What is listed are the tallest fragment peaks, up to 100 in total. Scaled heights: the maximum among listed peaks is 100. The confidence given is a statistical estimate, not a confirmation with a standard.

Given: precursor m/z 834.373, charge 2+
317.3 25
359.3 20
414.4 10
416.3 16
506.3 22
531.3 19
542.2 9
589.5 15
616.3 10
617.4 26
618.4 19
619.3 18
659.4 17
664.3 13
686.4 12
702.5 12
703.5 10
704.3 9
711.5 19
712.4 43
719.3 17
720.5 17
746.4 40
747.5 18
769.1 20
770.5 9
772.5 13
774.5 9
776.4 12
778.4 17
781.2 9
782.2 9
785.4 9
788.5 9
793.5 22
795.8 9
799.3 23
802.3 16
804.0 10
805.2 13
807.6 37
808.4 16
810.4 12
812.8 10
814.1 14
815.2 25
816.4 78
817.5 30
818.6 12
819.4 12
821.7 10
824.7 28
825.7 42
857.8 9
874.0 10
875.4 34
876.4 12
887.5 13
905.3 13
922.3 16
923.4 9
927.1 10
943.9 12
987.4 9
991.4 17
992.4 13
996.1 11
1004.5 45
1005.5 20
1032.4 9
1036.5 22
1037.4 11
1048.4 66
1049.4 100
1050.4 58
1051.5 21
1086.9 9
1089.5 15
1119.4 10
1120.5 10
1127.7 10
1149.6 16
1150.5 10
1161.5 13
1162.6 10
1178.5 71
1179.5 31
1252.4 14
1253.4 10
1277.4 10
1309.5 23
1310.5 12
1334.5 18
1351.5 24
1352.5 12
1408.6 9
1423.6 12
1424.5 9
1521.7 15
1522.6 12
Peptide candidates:
  MLNMC(+71.04)EESQDVGIK (90%)
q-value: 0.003
Residues whose order the peaks leave open: M1-L2
Assignments: 317.3 is y3 | 359.3 is b3 | 416.3 is y4 | 531.3 is y5 | 659.4 is y6 | 664.3 is b5 | 712.4 is y12(2+) | 746.4 is y7 | 747.5 is y7+i | 825.7 is precursor-H2O(2+) | 875.4 is y8 | 876.4 is y8+i | 905.3 is b7-NH3 | 922.3 is b7 | 923.4 is b7+i | 987.4 is y9-NH3 | 991.4 is b8-H2O | 1004.5 is y9 | 1005.5 is y9+i | 1119.4 is b9-H2O | 1161.5 is y10-NH3 | 1162.6 is y10-NH3+i | 1178.5 is y10 | 1179.5 is y10+i | 1252.4 is b10 | 1253.4 is b10+i | 1309.5 is y11 | 1310.5 is y11+i | 1334.5 is b11-NH3 | 1351.5 is b11 | 1352.5 is b11+i | 1408.6 is b12 | 1423.6 is y12 | 1424.5 is y12+i | 1521.7 is b13 | 1522.6 is b13+i

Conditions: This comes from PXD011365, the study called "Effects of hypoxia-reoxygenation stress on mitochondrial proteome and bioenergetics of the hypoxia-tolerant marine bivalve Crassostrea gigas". Origin (species): Magallana gigas. Experimental condition: material: gill mitochondria; extract: phosphoprotein-enriched mitochondrial proteins. Proteins were subjected to digestion with trypsin. Ion dissociation was performed by CID. Fragments were measured at unit resolution, so match them within 0.5 m/z.